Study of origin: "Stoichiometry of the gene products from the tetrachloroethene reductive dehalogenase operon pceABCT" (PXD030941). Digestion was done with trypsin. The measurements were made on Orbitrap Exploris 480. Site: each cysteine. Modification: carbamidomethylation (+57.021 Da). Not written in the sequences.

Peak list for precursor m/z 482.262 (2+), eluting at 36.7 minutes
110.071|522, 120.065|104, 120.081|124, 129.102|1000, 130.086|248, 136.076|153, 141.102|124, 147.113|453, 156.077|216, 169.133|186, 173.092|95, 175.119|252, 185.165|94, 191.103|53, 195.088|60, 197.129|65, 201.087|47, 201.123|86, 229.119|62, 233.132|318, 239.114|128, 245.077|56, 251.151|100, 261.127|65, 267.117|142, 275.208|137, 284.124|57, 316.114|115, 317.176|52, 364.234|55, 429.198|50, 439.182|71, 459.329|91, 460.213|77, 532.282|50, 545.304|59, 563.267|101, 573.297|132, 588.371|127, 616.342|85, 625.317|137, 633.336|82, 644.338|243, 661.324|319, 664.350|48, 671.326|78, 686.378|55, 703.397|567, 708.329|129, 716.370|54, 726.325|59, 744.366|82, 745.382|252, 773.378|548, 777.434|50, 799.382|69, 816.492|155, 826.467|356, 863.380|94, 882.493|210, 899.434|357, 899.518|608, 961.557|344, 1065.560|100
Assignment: M[Oxidation]LDEALKK
Certainty: 0.99
Modifications: oxidation on M1 | Bonds covered: 5 of 7 | Order not fixed by the main ion series: M1-L2, A5-L6
Matched peaks:
110.071|522 = unassigned, 120.065|104 = unassigned, 120.081|124 = unassigned, 129.102|1000 = y1-H2O, 130.086|248 = y1-NH3, 136.076|153 = unassigned, 141.102|124 = unassigned, 147.113|453 = y1, 156.077|216 = unassigned, 169.133|186 = unassigned, 173.092|95 = unassigned, 175.119|252 = unassigned, 185.165|94 = unassigned, 191.103|53 = unassigned, 195.088|60 = unassigned, 197.129|65 = b2-CH4SO, 201.087|47 = unassigned, 201.123|86 = unassigned, 229.119|62 = unassigned, 233.132|318 = a2, 239.114|128 = unassigned, 245.077|56 = unassigned, 251.151|100 = unassigned, 261.127|65 = b2, 267.117|142 = unassigned, 275.208|137 = y2, 284.124|57 = unassigned, 316.114|115 = int(DEA), 317.176|52 = unassigned, 364.234|55 = unassigned, 429.198|50 = int(LDEA), 439.182|71 = unassigned, 459.329|91 = y4, 460.213|77 = unassigned, 532.282|50 = unassigned, 545.304|59 = unassigned, 563.267|101 = unassigned, 573.297|132 = unassigned, 588.371|127 = y5, 616.342|85 = unassigned, 625.317|137 = b6-CH4SO, 633.336|82 = unassigned, 644.338|243 = unassigned, 661.324|319 = unassigned, 664.350|48 = unassigned, 671.326|78 = unassigned, 686.378|55 = y6-NH3, 703.397|567 = y6, 708.329|129 = unassigned, 716.370|54 = unassigned, 726.325|59 = unassigned, 744.366|82 = unassigned, 745.382|252 = unassigned, 773.378|548 = unassigned, 777.434|50 = unassigned, 799.382|69 = unassigned, 816.492|155 = unassigned, 826.467|356 = unassigned, 863.380|94 = unassigned, 882.493|210 = unassigned, 899.434|357 = unassigned, 899.518|608 = unassigned, 961.557|344 = unassigned, 1065.560|100 = unassigned